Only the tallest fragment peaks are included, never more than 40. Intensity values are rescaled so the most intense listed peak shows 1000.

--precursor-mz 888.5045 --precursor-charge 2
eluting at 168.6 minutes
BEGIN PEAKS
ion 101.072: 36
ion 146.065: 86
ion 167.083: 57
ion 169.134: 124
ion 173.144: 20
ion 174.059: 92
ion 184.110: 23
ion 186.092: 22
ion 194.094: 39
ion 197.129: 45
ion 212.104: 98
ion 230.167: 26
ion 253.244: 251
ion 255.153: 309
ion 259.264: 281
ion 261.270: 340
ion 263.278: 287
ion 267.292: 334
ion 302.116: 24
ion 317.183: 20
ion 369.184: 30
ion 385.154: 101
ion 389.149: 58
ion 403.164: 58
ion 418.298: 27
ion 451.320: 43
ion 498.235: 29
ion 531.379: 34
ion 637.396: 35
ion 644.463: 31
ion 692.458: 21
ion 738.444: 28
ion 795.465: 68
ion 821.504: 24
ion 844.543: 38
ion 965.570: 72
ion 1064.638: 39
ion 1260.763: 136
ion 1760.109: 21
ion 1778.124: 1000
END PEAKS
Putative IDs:
#1 [+42.0106]-MQTIPVVGLGTWK[+304.2071] | 0.99
Formula: C76[13C]7H135N17[15N]2O21S | Monoisotopic mass: 1774.9976 Da | Precursor error: -1.8 ppm | Explained intensity: 19% | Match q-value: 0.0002 | Stretches of unproven order: P5-V6, G8-L9
Peak annotations:
BEGIN PEAKS
ion 101.072: 36 immonium Q
ion 146.065: 86 a1
ion 167.083: 57 unassigned
ion 169.134: 124 unassigned
ion 173.144: 20 unassigned
ion 174.059: 92 b1
ion 184.110: 23 unassigned
ion 186.092: 22 unassigned
ion 194.094: 39 unassigned
ion 197.129: 45 unassigned
ion 212.104: 98 unassigned
ion 230.167: 26 unassigned
ion 253.244: 251 unassigned
ion 255.153: 309 unassigned
ion 259.264: 281 unassigned
ion 261.270: 340 unassigned
ion 263.278: 287 unassigned
ion 267.292: 334 unassigned
ion 302.116: 24 b2
ion 317.183: 20 unassigned
ion 369.184: 30 unassigned
ion 385.154: 101 b3-H2O
ion 389.149: 58 unassigned
ion 403.164: 58 b3
ion 418.298: 27 unassigned
ion 451.320: 43 y1
ion 498.235: 29 b4-H2O
ion 531.379: 34 unassigned
ion 637.396: 35 y2
ion 644.463: 31 unassigned
ion 692.458: 21 unassigned
ion 738.444: 28 y3
ion 795.465: 68 y4
ion 821.504: 24 unassigned
ion 844.543: 38 unassigned
ion 965.570: 72 y6
ion 1064.638: 39 y7
ion 1260.763: 136 y9
ion 1760.109: 21 unassigned
ion 1778.124: 1000 unassigned
END PEAKS

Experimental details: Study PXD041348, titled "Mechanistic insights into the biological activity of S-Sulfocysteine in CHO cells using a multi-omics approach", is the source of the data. Organism: Cricetulus griseus. Digestion protease: trypsin. The experiment used timsTOF Pro as its mass spectrometer.